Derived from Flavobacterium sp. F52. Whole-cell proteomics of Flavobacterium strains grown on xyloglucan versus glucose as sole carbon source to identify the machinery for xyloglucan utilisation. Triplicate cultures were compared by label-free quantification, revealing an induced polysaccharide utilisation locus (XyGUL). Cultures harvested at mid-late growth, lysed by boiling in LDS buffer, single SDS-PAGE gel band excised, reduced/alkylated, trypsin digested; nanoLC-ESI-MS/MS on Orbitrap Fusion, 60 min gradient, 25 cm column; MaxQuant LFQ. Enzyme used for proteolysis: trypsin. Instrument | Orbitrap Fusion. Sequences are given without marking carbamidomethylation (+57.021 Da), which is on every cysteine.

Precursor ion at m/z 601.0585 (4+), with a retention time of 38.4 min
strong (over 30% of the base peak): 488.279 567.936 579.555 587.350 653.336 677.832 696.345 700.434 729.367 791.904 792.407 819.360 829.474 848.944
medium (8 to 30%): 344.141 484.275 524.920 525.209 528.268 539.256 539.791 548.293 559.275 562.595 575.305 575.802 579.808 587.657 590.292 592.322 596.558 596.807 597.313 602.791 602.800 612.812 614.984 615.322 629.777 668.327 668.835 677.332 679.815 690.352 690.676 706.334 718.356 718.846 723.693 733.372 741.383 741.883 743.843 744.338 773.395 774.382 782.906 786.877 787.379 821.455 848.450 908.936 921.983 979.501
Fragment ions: y4 = 488.28, y5 +V = 587.35, y6 +I = 700.43, y7 +E = 829.47, y9^2+ +EH = 548.29, y10^2+ +E = 612.81, y11^2+ +E = 677.33, y12^2+ +K = 741.38, y13^2+ +T = 791.90, y13^3+ = 528.27, y14^2+ +L = 848.45, y15^2+ +F = 921.98, y15^3+ = 614.98, y16^2+ +D = 979.50, y16^3+ = 653.34, y17^3+ +E = 696.35, y18^3+ +V = 729.37, b5 = 559.28, b6 +F = 706.33, b12^2+ = 718.36, b13^2+ +H = 786.88, b13^3+ = 524.92, b14^3+ +E = 567.94, y11-H2O^2+ = 668.33, y13-H2O^2+ = 782.91, precursor-H2O^4+ = 596.56, precursor-NH3^4+ = 596.81, int. VED = 344.14, y15^3+ 13C = 615.32, y11^2+ 13C = 677.83, y12^2+ 13C = 741.88, b13^2+ 13C = 787.38, y13^2+ 13C = 792.41, y14^2+ 13C = 848.94
Candidate: SKVEDFLTKEEEHEIVEAIR 0.99
Mods: none | Cleavages seen: 15 of 19 | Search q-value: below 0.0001 | Precursor neutral mass: 2400.205 Da | Order not shown by the fragments: S1-K2, E17-R20